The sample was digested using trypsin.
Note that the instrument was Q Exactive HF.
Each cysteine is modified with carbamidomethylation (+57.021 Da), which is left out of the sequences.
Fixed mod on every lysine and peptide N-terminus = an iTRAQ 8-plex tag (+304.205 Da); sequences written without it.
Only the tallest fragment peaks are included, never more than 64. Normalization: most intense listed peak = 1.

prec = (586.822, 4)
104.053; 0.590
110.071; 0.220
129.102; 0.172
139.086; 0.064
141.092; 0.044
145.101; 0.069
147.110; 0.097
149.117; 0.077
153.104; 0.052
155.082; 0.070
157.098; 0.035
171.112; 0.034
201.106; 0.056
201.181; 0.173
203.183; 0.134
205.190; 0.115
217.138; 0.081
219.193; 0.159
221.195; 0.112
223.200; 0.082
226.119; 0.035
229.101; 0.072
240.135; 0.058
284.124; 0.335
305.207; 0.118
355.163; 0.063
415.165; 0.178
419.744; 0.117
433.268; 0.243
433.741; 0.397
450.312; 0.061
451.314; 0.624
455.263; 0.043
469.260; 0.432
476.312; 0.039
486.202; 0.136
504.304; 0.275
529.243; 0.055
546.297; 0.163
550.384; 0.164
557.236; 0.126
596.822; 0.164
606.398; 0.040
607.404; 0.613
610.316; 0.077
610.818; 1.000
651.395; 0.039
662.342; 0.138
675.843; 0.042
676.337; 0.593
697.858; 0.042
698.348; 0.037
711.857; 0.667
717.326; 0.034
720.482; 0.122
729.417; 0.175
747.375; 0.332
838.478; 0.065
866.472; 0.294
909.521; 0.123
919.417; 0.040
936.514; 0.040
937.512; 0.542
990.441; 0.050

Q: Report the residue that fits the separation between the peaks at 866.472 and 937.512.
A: Taking the difference yields 71.040, in agreement with alanine (A), residue mass 71.037.

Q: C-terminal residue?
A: Lysine, written K.

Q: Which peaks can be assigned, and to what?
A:
  104.053 M immonium
  110.071 H immonium
  129.102 int GV-CO
  155.082 int PG
  157.098 int GV
  171.112 int IG
  226.119 int APG
  284.124 int PGE
  355.163 int APGE
  415.165 int PGEM
  433.268 b1
  433.741 b6^2
  451.314 y1
  469.260 b7^2
  476.312 a2
  486.202 int PGEMA
  504.304 b2
  546.297 b9^2
  550.384 y2
  557.236 int PGEMAA
  607.404 y3
  610.818 b10^2
  676.337 b11^2
  711.857 b12^2
  720.482 y4
  729.417 b5
  747.375 b13^2
  838.478 a6
  866.472 b6
  909.521 a7
  937.512 b7

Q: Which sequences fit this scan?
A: QAPGAHAPGEMAAMIGVK - 99%

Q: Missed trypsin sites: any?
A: No site was missed.

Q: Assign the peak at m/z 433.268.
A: What appears at m/z 433.268 is b1, namely the first residue (Q), charge 1+.

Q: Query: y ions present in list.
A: y1, y2, y3 and y4.